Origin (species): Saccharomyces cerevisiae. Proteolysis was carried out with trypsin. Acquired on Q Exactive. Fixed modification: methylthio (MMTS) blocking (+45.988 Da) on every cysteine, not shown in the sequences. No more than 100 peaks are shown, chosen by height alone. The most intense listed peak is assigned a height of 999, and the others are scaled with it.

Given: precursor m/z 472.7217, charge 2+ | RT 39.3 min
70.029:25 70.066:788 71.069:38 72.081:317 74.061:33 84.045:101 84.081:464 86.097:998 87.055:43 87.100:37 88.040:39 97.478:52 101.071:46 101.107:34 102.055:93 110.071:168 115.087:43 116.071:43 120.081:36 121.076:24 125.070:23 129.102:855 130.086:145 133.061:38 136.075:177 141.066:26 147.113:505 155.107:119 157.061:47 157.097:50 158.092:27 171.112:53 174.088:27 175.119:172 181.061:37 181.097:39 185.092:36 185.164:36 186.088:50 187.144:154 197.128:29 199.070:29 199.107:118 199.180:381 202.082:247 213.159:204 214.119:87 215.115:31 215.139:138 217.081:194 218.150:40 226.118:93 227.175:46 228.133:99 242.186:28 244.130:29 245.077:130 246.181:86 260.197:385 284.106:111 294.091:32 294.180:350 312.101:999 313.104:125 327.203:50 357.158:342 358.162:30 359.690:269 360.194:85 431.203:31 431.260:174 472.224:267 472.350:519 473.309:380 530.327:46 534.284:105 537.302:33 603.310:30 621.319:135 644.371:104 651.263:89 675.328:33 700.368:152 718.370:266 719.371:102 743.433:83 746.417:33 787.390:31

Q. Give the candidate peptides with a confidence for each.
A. DEYKDFK (very likely)

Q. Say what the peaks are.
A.
y(1)-H2O: 129.10
y(1): 147.11
imm K-NH3: 84.08
y(2): 294.18
a(2): 217.08
imm Y: 136.08
y(5): 700.37
y(1)-NH3: 130.09
b(2): 245.08
imm E-H2O: 84.05
imm E: 102.06
b(5): 651.26
a(1): 88.04
imm F: 120.08
imm K: 101.11
y(4): 537.30

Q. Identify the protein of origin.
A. Elongation factor 1-gamma 1 (CAM1, P29547), residues 203 to 209.